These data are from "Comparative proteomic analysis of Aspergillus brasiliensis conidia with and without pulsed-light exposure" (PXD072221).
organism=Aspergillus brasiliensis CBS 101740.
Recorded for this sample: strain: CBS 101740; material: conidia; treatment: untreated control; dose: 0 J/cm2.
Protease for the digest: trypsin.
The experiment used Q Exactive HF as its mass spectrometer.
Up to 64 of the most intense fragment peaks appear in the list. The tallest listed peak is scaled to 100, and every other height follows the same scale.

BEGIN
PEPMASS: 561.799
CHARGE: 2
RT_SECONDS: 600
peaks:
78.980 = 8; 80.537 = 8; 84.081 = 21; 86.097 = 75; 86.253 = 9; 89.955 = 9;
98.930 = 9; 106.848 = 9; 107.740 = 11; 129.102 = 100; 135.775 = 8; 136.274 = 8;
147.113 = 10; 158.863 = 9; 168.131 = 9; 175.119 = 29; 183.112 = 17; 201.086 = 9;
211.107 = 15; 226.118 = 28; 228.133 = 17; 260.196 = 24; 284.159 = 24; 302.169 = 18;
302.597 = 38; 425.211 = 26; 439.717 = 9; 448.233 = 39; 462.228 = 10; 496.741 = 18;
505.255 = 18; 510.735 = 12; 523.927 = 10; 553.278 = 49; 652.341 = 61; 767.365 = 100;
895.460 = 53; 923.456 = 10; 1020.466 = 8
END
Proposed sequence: LNKDVQSYR
Confidence: confident
Runners-up: none in contention
Share of listed intensity explained: 56% | Bonds covered: 7 of 8 | Protein's organism: Aspergillus brasiliensis | Residues whose order the peaks leave open: S7-Y8
Labelled peaks: 175.119 = y1 | 425.211 = y3 | 553.278 = y4 | 652.341 = y5 | 767.365 = y6 | 895.460 = y7 | 448.233 = y7^2 | 505.255 = y8^2 | 228.133 = b2 | 439.717 = y7-17^2 | 496.741 = y8-17^2 | 211.107 = b2-17 | 84.081 = imm(K-17) | 86.097 = imm(L/I)